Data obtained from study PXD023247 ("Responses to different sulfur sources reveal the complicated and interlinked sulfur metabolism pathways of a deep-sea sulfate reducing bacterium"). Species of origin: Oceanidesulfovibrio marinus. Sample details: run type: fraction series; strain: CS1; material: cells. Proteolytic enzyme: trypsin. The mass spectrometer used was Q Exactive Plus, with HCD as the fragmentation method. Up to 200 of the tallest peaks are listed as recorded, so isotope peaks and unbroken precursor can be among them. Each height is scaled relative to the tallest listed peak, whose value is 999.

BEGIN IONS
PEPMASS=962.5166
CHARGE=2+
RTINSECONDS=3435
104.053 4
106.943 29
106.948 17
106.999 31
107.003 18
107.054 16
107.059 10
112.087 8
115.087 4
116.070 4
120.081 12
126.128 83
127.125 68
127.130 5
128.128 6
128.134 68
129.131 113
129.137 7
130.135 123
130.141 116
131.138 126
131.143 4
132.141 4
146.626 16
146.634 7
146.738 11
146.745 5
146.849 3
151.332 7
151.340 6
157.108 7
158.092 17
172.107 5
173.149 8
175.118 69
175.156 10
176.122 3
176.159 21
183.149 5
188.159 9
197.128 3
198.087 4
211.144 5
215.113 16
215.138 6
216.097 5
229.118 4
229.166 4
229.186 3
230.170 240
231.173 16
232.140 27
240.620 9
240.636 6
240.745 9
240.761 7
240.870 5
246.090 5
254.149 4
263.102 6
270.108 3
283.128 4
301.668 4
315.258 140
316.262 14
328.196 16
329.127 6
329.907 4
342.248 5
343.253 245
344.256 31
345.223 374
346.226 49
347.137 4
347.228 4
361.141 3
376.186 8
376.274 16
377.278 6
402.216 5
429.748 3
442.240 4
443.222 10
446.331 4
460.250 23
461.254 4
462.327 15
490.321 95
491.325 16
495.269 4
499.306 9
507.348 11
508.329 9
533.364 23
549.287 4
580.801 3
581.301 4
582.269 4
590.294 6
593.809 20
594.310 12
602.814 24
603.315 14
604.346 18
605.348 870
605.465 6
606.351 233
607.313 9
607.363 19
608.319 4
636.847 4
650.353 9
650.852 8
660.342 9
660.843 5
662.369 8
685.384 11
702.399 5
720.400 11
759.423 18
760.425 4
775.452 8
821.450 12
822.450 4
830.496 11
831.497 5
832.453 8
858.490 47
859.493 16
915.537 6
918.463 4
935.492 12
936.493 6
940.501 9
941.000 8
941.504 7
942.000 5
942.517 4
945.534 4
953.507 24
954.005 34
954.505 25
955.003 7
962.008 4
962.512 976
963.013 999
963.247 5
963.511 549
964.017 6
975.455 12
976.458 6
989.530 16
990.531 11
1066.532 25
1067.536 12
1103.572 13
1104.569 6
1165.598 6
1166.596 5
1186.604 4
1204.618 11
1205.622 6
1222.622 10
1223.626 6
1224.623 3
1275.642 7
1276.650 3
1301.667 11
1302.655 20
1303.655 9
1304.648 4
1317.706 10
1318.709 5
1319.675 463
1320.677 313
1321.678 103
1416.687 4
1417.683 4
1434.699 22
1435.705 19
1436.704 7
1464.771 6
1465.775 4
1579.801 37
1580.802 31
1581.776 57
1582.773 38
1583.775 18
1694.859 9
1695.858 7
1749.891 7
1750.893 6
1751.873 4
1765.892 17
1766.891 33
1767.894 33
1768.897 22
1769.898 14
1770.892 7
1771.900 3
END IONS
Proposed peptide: (tmt)-IFDPGVMNTLFDLGR
P(correct): 99%
Lower-ranked matches: none found
Modifications: a TMT 6/10/11-plex tag on the N-terminus
Error: +3.1 ppm
Matched intensity: 91%
Observed mass: 1923.019 Da
Stretches of unproven order: none
Ions assigned:
  175.12 y1
  232.14 y2
  345.22 y3
  460.25 y4
  607.31 y5
  720.40 y6
  821.45 y7
  935.49 y8
  1066.53 y9
  1165.60 y10
  1222.62 y11
  1319.68 y12
  660.34 y12^2
  1434.70 y13
  1581.78 y14
  343.25 b1
  490.32 b2
  605.35 b3
  702.40 b4
  759.42 b5
  858.49 b6
  989.53 b7
  1103.57 b8
  1204.62 b9
  1317.71 b10
  1464.77 b11
  1579.80 b12
  1749.89 b14
  157.11 y1-H2O
  158.09 y1-NH3
  215.11 y2-NH3
  328.20 y3-NH3
  442.24 y4-H2O
  443.22 y4-NH3
  590.29 y5-NH3
  918.46 y8-NH3
  602.81 y11-H2O^2
  1301.67 y12-H2O
  1302.66 y12-NH3
  1416.69 y13-H2O
  1417.68 y13-NH3
  1186.60 b9-H2O
  315.26 a1
  462.33 a2
  830.50 a6
  953.51 prec-H2O^2
  954.01 prec-NH3^2
  962.51 prec^2
  197.13 int. TL-H2O
  198.09 int. NT-H2O
  215.14 int. TL
  216.10 int. NT
  229.12 int. DL
  246.09 int. MN
  254.15 int. PGV
  263.10 int. FD
  270.11 int. DPG
  329.13 int. MNT-H2O
  347.14 int. MNT
  376.19 int. LFD
  104.05 imm(M)
  112.09 imm(R-NH3)
  120.08 imm(F)
  230.17 whole tag
  126.13 reporter
  127.13 reporter
  127.13 reporter
  128.13 reporter
  128.13 reporter
  129.13 reporter
  129.14 reporter
  130.14 reporter
  130.14 reporter
  131.14 reporter
  131.14 reporter
  132.14 reporter isotope
  176.12 y1 isotope
  231.17 whole tag isotope
  316.26 a1 isotope
  344.26 b1 isotope
  346.23 y3 isotope
  347.23 y3 2nd isotope
  461.25 y4 isotope
  491.33 b2 isotope
  603.32 y11-H2O^2 isotope
  606.35 b3 isotope
  608.32 y5 isotope
  660.84 y12^2 isotope
  760.43 b5 isotope
  822.45 y7 isotope
  831.50 a6 isotope
  859.49 b6 isotope
  936.49 y8 isotope
  954.51 prec-NH3^2 isotope
  955.00 prec-NH3^2 2nd isotope
  963.01 prec^2 isotope
  963.51 prec^2 2nd isotope
  964.02 prec^2 3rd isotope
  990.53 b7 isotope
  1067.54 y9 isotope
  1104.57 b8 isotope
  1166.60 y10 isotope
  1205.62 b9 isotope
  1223.63 y11 isotope
  1224.62 y11 2nd isotope
  1303.66 y12-NH3 isotope
  1304.65 y12-NH3 2nd isotope
  1318.71 b10 isotope
  1320.68 y12 isotope
  1321.68 y12 2nd isotope
  1435.71 y13 isotope
  1436.70 y13 2nd isotope
  1465.78 b11 isotope
  1580.80 b12 isotope
  1582.77 y14 isotope
  1583.78 y14 2nd isotope
  1750.89 b14 isotope